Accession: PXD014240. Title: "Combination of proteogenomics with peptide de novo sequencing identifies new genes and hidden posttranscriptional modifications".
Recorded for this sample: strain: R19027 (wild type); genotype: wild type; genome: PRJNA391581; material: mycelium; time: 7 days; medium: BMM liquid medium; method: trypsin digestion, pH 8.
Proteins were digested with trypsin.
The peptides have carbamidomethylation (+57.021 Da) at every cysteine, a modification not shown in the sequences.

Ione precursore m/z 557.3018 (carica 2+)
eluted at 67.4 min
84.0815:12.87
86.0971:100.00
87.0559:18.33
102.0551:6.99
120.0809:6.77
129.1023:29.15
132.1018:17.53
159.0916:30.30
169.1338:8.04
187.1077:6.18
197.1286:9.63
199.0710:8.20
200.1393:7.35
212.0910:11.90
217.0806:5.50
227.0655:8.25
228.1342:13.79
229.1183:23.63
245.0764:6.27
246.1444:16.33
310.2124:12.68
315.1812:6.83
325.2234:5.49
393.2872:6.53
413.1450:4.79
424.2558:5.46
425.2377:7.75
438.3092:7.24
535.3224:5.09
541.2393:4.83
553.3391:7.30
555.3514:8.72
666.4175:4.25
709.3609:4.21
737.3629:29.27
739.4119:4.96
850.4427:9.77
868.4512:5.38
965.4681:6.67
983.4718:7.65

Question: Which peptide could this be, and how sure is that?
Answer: EDWKPVLNL, probability 99%

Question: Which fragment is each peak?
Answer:
84.0815  K-NH3 immonium
86.0971  L/I immonium
87.0559  N immonium
102.0551  a1
132.1018  y1
159.0916  W immonium
169.1338  internal PV-CO
197.1286  internal PV
217.0806  a2
227.0655  b2-H2O
228.1342  y2-H2O
229.1183  y2-NH3
245.0764  b2
246.1444  y2
310.2124  internal PVL
315.1812  internal WK
325.2234  internal KPV
413.1450  b3-H2O
424.2558  internal PVLN
438.3092  internal KPVL
541.2393  b4-H2O
555.3514  y5
666.4175  y6-NH3
737.3629  b6-H2O
850.4427  b7-H2O
868.4512  b7
965.4681  b8-NH3

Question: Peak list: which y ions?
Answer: y1, y2 and y5.

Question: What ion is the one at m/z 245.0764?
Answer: m/z 245.0764 is labelled b2, which refers to the first 2 residues (ED), charge 1+.

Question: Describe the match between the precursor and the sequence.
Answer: The error is +2.2 ppm, given a calculated m/z of 557.3006.